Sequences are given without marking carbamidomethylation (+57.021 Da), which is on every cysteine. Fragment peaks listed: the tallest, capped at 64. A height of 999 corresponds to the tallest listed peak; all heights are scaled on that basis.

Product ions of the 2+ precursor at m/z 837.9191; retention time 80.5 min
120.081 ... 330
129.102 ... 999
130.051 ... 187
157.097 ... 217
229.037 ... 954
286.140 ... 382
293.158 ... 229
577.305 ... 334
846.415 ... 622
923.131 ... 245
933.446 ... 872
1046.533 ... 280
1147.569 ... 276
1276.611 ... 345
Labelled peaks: 120.081 (imm(F)), 129.102 (a2), 157.097 (b2), 286.140 (b3), 577.305 (y5), 846.415 (y8), 933.446 (y9), 1046.533 (y10), 1147.569 (y11), 1276.611 (y12)
Call: GVEIETISPGDGRTFP
Certainty: secure
Runners-up: none in contention
Modifications: none
Molecular formula: C73H115N19O26
Precursor error: -1.4 ppm
Explained intensity: 74%
Bonds covered: 8 of 15
Protein match: Peptidyl-prolyl cis-trans isomerase FKBP1B (FKBP1B, P68106)
Location: 2-17
Species: Homo sapiens
Observed mass: 1673.824 Da

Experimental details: Origin (species): Homo sapiens. Recorded for this sample: material: frontal cortex; clinical group: Alzheimer's disease. The peptides result from digestion with Lys-N. Fragmentation was carried out by HCD, with Orbitrap Eclipse as the instrument.